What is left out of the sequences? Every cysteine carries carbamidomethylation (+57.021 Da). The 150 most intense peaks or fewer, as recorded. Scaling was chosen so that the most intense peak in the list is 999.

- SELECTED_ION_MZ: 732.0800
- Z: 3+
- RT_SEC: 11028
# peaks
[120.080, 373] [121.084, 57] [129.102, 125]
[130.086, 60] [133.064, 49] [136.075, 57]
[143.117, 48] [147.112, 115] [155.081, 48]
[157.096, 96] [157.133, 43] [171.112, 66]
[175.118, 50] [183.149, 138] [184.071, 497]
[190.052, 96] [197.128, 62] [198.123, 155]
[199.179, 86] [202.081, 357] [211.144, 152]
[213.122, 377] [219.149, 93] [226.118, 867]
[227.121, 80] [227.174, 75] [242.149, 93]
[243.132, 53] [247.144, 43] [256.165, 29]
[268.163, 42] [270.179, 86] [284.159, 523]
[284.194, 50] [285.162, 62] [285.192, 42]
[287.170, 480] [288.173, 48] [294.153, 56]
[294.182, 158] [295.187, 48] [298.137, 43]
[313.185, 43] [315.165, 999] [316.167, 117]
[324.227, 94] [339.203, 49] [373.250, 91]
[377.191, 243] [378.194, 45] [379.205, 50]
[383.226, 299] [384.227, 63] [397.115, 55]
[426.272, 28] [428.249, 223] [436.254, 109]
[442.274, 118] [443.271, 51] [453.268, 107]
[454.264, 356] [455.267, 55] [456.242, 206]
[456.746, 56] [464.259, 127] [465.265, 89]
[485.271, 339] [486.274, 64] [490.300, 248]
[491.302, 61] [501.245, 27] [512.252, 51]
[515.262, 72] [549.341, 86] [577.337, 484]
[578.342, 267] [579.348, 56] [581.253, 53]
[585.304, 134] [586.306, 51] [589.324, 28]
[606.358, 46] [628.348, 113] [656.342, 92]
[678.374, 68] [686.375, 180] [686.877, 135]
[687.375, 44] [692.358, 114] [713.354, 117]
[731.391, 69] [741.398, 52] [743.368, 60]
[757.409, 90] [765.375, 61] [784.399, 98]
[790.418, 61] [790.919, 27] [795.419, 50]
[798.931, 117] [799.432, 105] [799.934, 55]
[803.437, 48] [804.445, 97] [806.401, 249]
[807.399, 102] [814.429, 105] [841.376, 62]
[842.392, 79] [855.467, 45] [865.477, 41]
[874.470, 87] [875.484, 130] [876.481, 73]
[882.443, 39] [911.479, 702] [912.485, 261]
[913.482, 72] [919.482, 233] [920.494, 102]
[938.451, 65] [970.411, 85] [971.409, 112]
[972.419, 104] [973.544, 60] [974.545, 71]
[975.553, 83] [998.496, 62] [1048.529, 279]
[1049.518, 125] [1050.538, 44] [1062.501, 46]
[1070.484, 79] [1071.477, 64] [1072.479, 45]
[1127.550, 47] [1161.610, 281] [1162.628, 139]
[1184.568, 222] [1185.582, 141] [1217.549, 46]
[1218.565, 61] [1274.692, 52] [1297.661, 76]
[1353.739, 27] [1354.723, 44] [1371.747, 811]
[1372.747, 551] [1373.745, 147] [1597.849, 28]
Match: [+43.0058]-SAILGLPQPLLELNDSPVFK - 90%
Monoisotopic mass: 2193.2045 Da | Precursor mass error: +6.2 ppm | Share of listed intensity explained: 60% | Protein match: Exportin-5 (XPO5, Q9HAV4) | Residues: 811-830 | Protein's organism: Homo sapiens | Residues the ladder does not order: S1-A2, P7-Q8
Peak annotations:
imm F: 120.080
imm F iso1: 121.084
y1-H2O+: 129.102
y1-NH3+: 130.086
internal-LG-CO: 143.117
y1+: 147.112
internal-LG: 171.112
internal-LP-CO: 183.149
b2-H2O+: 184.071
y3++: 197.128
internal-PQ-CO: 198.123
internal-IL-CO: 199.179
b2+: 202.081
internal-LP: 211.144
internal-VF-CO: 219.149
internal-PQ: 226.118
internal-PQ iso1: 227.121
internal-IL: 227.174
internal-LE: 243.132
internal-VF: 247.144
internal-GLP: 268.163
internal-SPV: 284.159
internal-ILG: 284.194
internal-SPV iso1: 285.162
a3+: 287.170
a3+ iso1: 288.173
y2+: 294.182
y2+ iso1: 295.187
b3+: 315.165
b3+ iso1: 316.167
internal-PLL: 324.227
internal-LPQ: 339.203
b4+: 428.249
internal-LPQP: 436.254
internal-PLLE: 453.268
b5+: 485.271
b5+ iso1: 486.274
y4+: 490.300
y4+ iso1: 491.302
internal-PQPLL: 549.341
y5+: 577.337
y5+ iso1: 578.342
y5+ iso2: 579.348
internal-PQPLLE: 678.374
y12++: 686.375
y12++ iso1: 686.877
y12++ iso2: 687.375
y6+: 692.358
y13-H2O++: 741.398
y14-NH3++: 790.418
y14-NH3++ iso1: 790.919
y14++: 798.931
y14++ iso1: 799.432
y14++ iso2: 799.934
y7+: 806.401
y7+ iso1: 807.399
y15++: 855.467
y8+: 919.482
y8+ iso1: 920.494
y9+: 1048.529
y10+: 1161.610
y11+: 1274.692
y12-H2O+: 1353.739
y12-NH3+: 1354.723
y12+: 1371.747
y12+ iso1: 1372.747
y12+ iso2: 1373.745

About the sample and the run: Source species: Homo sapiens. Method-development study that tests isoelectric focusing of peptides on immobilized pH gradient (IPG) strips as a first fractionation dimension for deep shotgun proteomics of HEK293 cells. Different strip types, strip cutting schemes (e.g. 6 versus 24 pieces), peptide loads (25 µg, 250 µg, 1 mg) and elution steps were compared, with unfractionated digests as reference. Sample details: run type: fraction series; strain: HEK293; material: cells; dose: 1 mg peptide; fraction: 01. The peptides come from proteins digested with trypsin. For these spectra the fragmentation method was HCD.